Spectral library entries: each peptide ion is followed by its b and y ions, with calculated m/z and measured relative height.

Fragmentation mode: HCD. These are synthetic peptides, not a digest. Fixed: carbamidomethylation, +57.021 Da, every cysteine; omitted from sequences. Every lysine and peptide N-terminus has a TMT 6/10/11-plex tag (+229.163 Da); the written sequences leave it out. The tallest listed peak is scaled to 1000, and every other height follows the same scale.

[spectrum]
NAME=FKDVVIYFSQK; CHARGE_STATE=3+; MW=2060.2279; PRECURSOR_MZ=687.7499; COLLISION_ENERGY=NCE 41
#mz,Relative,Ion
367.752,20,b2++
376.276,250,y1
425.265,1000,b3++
474.800,470,b4++
504.334,110,y2
524.334,550,b5++
580.876,250,b6++
591.366,310,y3
662.407,80,b7++
734.497,20,b2
735.942,20,b8++
738.435,220,y4
843.006,10,y10++
843.487,20,b10++
849.523,150,b3
901.498,200,y5
948.592,100,b4
1014.582,100,y6
1047.660,130,b5
1113.651,30,y7
1160.744,70,b6
1212.719,30,y8
1323.808,20,b7
1327.746,10,y9

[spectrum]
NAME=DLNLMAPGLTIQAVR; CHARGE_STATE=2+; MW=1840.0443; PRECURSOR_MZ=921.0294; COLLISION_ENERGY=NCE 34
#mz,Relative,Ion
175.119,430,y1
274.187,40,y2
345.197,820,b1
458.281,410,b2
473.283,80,y4
477.790,10,y9++
513.309,10,y10++
572.324,830,b3
586.367,70,y5
685.408,730,b4
687.415,110,y6
800.499,20,y7
816.449,790,b5
857.520,70,y8
887.486,1000,b6
954.573,950,y9
1025.610,500,y10
1041.560,50,b8
1154.644,60,b9
1156.651,400,y11
1255.692,60,b10
1269.735,160,y12
1368.776,40,b11
1383.778,150,y13
1496.862,130,y14
1567.872,20,b13
1666.940,20,b14

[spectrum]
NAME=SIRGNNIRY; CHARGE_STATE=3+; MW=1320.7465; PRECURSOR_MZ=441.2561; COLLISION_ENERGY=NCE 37
#mz,Relative,Ion
182.081,150,y1
293.697,130,b3++
317.202,300,b1
322.208,30,b4++
338.182,70,y2
379.230,80,b5++
430.286,270,b2
436.251,1000,b6++
451.266,90,y3
492.793,200,b7++
503.283,110,y8++
565.309,140,y4
679.352,70,y5
736.374,300,y6
871.495,40,b6

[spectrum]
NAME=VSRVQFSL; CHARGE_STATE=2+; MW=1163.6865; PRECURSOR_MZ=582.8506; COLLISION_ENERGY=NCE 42
#mz,Relative,Ion
132.102,657,y1
219.134,1000,y2
329.239,1000,b1
336.224,125,b4++
366.202,62,y3
400.253,625,b5++
416.271,438,b2
473.787,219,b6++
494.261,219,y4
517.303,375,b7++
572.372,156,b3
671.440,594,b4
749.430,125,y6
799.499,156,b5
836.462,375,y7

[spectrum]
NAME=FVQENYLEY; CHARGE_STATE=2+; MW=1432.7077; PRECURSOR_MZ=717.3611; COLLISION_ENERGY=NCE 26
#mz,Relative,Ion
182.081,90,y1
311.124,70,y2
377.239,20,b1
476.307,80,b2
604.366,170,b3
733.408,150,b4
847.451,750,b5
1010.514,1000,b6
1123.599,560,b7
1252.641,110,b8

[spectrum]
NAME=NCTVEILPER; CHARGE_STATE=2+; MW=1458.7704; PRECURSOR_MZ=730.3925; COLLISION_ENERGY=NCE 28
#mz,Relative,Ion
175.119,1000,y1
304.162,80,y2
344.213,350,b1
401.214,350,y3
504.244,140,b2
605.291,200,b3
627.382,440,y5
704.360,320,b4
756.425,110,y6
833.402,660,b5
855.493,180,y7
946.487,550,b6
956.541,160,y8
1059.571,980,b7
1116.572,240,y9
1285.666,390,b9